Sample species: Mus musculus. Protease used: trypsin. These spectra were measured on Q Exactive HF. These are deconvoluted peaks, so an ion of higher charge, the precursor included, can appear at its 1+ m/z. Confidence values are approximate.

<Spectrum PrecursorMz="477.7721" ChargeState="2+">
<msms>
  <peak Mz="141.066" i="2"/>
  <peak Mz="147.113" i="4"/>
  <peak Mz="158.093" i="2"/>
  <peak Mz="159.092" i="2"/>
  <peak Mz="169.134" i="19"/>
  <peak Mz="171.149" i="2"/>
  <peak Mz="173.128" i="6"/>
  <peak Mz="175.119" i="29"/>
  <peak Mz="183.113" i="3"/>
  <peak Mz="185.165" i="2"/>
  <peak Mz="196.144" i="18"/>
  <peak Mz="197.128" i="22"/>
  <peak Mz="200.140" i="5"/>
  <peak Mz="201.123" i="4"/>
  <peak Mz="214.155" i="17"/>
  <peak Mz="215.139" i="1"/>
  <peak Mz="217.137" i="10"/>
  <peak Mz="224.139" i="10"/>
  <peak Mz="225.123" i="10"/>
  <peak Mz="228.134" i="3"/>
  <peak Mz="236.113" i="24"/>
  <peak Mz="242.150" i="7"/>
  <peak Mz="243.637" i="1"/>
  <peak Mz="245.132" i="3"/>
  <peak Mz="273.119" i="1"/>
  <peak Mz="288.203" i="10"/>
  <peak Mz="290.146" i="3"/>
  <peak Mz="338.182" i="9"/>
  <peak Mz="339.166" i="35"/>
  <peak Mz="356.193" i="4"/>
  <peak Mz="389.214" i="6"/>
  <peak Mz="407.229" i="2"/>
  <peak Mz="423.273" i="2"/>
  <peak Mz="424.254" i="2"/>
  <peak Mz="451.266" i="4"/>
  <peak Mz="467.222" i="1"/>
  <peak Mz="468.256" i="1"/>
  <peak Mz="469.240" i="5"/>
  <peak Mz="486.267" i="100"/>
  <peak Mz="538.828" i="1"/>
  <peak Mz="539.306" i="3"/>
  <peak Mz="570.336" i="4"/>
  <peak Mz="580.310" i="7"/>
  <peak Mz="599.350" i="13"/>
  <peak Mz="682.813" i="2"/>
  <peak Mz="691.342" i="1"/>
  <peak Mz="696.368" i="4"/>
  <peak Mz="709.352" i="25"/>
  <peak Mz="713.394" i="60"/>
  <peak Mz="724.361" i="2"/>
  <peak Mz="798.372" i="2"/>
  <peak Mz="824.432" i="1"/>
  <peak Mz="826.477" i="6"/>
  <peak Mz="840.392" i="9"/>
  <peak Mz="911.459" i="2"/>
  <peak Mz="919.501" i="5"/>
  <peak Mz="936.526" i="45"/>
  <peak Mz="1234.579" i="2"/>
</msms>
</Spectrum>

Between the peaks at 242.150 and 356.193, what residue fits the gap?
They sit 114.043 apart, and that matches asparagine (N) (residue mass 114.043).

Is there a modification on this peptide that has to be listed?
None to report.

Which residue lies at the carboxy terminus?
R (arginine).

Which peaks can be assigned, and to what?
ion	m/z
y1 +R	175.119
y2 +D	290.146
y3 +V	389.214
y4 +P	486.267
y4++	243.637
y5 +L	599.350
y6 +N	713.394
y7 +L	826.477
b2 +QL	242.150
b3 +N	356.193
y1-NH3	158.093
y2-NH3	273.119
y4-H2O	468.256
y4-NH3	469.240
y6-NH3	696.368
b2-H2O	224.139
b2-NH3	225.123
b3-H2O	338.182
b3-NH3	339.166
b4-H2O	451.266
a2	214.155
PV-CO internal	169.134
PV internal	197.128
LN-CO internal	200.140
LN internal	228.134
NLPV internal	424.254

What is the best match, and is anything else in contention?
1) QLNLPVDR: 99%